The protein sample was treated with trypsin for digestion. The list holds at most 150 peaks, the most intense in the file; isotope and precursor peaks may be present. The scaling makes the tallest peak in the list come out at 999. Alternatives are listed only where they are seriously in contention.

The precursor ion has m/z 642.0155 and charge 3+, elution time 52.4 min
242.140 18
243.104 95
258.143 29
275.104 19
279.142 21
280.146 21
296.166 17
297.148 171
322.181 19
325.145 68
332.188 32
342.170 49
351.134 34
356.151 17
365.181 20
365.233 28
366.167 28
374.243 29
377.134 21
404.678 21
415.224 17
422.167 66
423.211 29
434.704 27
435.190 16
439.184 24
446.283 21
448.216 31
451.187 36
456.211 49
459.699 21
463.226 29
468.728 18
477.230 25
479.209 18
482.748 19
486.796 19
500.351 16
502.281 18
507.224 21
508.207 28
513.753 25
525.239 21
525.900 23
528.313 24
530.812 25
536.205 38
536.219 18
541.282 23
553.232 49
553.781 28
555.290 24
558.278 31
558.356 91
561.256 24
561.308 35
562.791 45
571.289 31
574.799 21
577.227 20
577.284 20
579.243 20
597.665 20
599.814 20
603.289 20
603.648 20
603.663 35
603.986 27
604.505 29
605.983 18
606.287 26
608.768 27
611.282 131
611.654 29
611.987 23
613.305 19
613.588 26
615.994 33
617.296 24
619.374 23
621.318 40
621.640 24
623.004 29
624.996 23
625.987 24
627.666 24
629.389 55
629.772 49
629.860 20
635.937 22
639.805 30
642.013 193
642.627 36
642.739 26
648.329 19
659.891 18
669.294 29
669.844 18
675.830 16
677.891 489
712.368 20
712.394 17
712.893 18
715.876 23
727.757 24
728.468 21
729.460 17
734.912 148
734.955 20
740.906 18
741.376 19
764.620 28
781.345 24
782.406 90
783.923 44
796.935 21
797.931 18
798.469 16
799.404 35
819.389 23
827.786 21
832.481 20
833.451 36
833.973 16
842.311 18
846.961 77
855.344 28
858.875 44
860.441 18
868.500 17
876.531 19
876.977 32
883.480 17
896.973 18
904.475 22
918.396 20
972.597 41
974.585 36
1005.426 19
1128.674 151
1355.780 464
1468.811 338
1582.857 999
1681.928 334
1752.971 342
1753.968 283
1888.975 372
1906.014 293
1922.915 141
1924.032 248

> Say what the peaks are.
332.188 y(4), 558.356 y(6) +IL, 629.389 y(7) +A, 728.468 y(8) +V, 972.597 y(10) +PF, 486.796 y(10)++, 1128.674 y(11) +R, 677.891 y(13)++ +PE, 1468.811 y(14) +N, 734.912 y(14)++, 1582.857 y(15) +N, 1681.928 y(16) +V, 1752.971 y(17) +A, 876.977 y(17)++, 623.004 y(18)+++ +N, 243.104 b(3) +GNA, 342.170 b(4) +V, 456.211 b(5) +N, 648.329 b(12)++, 796.935 b(15)++ +AIL, 258.143 y(3)-NH3, 325.145 b(4)-NH3, 439.184 b(5)-NH3, 553.232 b(6)-NH3, 639.805 b(12)-NH3++, 642.013 precursor+++, 1924.032 precursor, 528.313 int. PFVAI, 1753.968 y(17) 13C

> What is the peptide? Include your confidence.
GNAVNNPERPFVAILGGAK (99%)